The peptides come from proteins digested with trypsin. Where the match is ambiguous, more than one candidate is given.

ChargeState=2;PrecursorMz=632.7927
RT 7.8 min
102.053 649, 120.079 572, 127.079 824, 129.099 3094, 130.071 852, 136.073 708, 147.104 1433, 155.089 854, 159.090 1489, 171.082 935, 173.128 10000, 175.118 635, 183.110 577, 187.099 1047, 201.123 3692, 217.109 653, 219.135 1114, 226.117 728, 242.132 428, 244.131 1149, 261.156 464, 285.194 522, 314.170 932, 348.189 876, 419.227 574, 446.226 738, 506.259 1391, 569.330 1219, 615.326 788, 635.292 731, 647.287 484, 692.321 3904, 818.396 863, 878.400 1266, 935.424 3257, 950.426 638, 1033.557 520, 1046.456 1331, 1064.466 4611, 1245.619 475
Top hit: TVEGWGESASNK [99%]
Elemental formula: C53H81N15O21
Calculated mass: 1263.5731 Da
Precursor error: -1.8 ppm
Annotated peaks: 173.128 a2, 1064.466 y10, 692.321 y7, 201.123 b2, 935.424 y9, 159.090 imm W, 506.259 y5, 1046.456 y10-H2O, 878.400 y8, 244.131 y2-NH3, 348.189 y3, 183.110 b2-H2O, 419.227 y4, 261.156 y2